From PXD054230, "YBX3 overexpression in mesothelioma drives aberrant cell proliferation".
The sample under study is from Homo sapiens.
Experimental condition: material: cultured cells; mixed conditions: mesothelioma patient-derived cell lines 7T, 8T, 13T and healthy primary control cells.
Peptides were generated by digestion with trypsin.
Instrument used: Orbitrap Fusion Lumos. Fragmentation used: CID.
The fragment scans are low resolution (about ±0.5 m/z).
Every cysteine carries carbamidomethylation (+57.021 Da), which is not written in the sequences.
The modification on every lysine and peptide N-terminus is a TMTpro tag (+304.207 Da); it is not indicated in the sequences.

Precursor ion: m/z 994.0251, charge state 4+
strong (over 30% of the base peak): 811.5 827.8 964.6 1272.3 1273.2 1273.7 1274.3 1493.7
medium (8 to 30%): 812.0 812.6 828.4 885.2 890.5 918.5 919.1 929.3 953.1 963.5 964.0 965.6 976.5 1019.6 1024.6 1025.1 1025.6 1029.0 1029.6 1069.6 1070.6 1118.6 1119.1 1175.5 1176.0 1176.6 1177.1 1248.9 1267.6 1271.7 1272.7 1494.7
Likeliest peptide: EQICEVEEGDKPDVDKAVEAAQVAFQR, 99%
Formula: C153[13C]21H281N39[15N]6O57S
Monoisotopic mass: 3972.0720 Da
Precursor mass error: -0.2 ppm
Intensity explained: 40%
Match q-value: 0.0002
From protein: Retinaldehyde dehydrogenase 3 (ALDH1A3, P47895)
Location: 58-84
Organism: Homo sapiens
Precursor neutral mass: 3972.071 Da
Residues whose order the peaks leave open: E1-E5, V6-D10, K16-A17, A20-R27
Assigned peaks: {"890.5": "y8", "1019.6": "y9", "1118.6": "y10", "811.5": "y12 2+", "918.5": "y14 2+", "976.5": "y15 2+", "1024.6": "y16 2+", "827.8": "y17 3+", "964.6": "b5", "1493.7": "b10", "963.5": "b11 2+", "1069.6": "b13 2+", "1119.1": "b14 2+", "1176.6": "b15 2+", "1175.5": "b7-NH3 or b24 3+", "965.6": "b5 13C", "1494.7": "b10 13C"}